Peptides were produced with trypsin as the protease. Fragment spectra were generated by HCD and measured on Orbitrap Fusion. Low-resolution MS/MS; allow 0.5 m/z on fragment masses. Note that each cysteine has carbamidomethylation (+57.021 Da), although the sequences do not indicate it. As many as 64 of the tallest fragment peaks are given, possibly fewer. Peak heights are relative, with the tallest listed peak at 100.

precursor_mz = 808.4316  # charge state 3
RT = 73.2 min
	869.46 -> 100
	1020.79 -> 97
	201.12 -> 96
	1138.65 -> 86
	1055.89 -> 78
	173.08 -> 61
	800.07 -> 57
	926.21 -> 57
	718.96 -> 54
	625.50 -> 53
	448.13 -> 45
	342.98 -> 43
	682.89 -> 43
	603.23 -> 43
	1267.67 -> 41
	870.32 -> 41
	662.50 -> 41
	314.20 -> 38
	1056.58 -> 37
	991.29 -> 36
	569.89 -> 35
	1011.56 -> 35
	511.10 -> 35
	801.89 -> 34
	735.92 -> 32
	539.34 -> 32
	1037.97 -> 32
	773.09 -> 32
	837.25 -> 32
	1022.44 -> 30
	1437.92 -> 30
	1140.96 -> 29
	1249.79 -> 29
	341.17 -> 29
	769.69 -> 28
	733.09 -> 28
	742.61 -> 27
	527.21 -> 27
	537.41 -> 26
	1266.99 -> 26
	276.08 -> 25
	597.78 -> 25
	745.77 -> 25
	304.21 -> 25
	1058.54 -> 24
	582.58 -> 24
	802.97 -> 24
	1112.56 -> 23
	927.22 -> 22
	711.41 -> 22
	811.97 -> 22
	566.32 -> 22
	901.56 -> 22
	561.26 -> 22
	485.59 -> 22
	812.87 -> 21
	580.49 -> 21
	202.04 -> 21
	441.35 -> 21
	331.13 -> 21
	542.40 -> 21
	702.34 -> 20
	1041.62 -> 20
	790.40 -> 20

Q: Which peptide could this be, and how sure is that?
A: SLLASTLDGEAVQPVHESLSLTR, probability 0.99

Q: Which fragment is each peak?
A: 276.08 y2; 1041.62 y9; 1138.65 y10; 569.89 y10^2; 718.96 y13^2; 811.97 y15^2; 869.46 y16^2; 926.21 y17^2; 1055.89 y20^2; 1112.56 y21^2; 201.12 b2; 314.20 b3; 1058.54 b11; 173.08 a2